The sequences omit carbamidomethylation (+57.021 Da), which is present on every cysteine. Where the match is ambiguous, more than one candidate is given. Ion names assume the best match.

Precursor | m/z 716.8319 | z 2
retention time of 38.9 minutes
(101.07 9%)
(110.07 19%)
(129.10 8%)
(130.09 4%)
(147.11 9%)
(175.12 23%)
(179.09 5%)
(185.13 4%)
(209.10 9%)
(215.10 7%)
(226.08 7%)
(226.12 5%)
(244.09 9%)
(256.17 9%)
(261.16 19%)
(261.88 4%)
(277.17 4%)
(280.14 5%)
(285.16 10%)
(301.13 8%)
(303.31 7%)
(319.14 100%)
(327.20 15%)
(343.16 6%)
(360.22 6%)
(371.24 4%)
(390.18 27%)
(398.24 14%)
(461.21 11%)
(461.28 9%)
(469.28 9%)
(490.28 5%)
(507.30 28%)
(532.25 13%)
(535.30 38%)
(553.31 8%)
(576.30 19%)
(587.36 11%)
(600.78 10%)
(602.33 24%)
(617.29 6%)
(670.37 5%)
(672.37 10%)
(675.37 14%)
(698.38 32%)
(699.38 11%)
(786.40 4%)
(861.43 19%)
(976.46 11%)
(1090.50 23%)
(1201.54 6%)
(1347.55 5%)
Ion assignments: 101.07 = imm(Q), 129.10 = y(1)-H2O, 130.09 = y(1)-NH3, 147.11 = y(1), 215.10 = b(2), 261.16 = y(2), 343.16 = b(3), 360.22 = y(3), 461.28 = y(4), 576.30 = y(5), 600.78 = y(11)-H2O++, 675.37 = y(6), 786.40 = y(7)-H2O, 861.43 = y(8), 976.46 = y(9), 1090.50 = y(10), 1201.54 = y(11)-NH3
Proposed sequence: VDQNDGEVDTVNK - 99%
Modifications: none; Molecular formula: C57H93N17O26; Calculated mass: 1431.6478 Da; Cleavages seen: 10 of 12; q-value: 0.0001; Residues whose order the peaks leave open: V1-D2, G6-E7

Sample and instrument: The proteins had been digested by trypsin. Method used for fragmentation: HCD.